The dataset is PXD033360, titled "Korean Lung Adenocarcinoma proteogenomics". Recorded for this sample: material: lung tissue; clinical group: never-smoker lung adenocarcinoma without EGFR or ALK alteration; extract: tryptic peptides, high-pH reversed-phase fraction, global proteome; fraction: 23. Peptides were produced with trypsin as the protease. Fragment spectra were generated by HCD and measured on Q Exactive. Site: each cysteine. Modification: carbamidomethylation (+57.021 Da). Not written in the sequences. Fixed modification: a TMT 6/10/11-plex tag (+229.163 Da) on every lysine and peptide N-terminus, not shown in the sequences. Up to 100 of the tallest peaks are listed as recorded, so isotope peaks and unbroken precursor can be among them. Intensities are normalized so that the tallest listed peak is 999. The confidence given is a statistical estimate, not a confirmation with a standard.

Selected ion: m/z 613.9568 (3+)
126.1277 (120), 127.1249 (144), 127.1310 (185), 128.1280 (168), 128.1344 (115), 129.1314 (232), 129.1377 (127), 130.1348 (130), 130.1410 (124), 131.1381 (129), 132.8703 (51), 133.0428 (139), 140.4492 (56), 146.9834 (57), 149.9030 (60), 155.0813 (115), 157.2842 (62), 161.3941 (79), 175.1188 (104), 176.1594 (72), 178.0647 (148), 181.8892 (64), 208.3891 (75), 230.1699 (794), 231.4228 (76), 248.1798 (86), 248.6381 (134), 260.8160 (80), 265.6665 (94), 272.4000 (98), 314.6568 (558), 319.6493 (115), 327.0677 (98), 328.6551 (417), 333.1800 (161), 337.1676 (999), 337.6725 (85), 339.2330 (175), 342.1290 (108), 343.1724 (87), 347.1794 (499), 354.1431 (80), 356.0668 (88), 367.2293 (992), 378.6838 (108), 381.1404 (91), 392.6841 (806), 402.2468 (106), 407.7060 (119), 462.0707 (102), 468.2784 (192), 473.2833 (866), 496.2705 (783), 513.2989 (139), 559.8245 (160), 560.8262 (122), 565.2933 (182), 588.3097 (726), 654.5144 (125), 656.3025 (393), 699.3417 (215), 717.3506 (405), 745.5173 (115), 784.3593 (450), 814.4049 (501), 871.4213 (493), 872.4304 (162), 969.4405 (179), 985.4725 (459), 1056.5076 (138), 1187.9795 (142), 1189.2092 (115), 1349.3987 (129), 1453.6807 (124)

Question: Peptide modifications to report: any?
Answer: No, nothing to report.

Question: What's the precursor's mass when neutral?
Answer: The calculation (m/z − 1.00728) × 3 returns 1838.849 Da.

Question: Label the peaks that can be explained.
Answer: tag reporter at 126.1277, tag reporter at 127.1249, tag reporter at 127.1310, tag reporter at 128.1280, tag reporter at 128.1344, tag reporter at 129.1314, tag reporter at 129.1377, tag reporter at 130.1348, tag reporter at 130.1410, tag reporter at 131.1381, imm. C(cam) at 133.0428, int. GP at 155.0813, intact tag at 230.1699, b2^2 at 248.6381, b3-18^2 at 319.6493, b3^2 at 328.6551, a1 at 339.2330, int. PED at 342.1290, y3-17 at 343.1724, b1 at 367.2293, b4^2 at 392.6841, y7^2 at 407.7060, a2 at 468.2784, y4 at 473.2833, b2 at 496.2705, y5 at 588.3097, b3 at 656.3025, y6-18 at 699.3417, y6 at 717.3506, b4 at 784.3593, y7 at 814.4049, y8 at 871.4213, y8 13C at 872.4304, b6 at 969.4405, y9 at 985.4725, y10 at 1056.5076

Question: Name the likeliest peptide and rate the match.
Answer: HECQANGPEDLNRA (99%)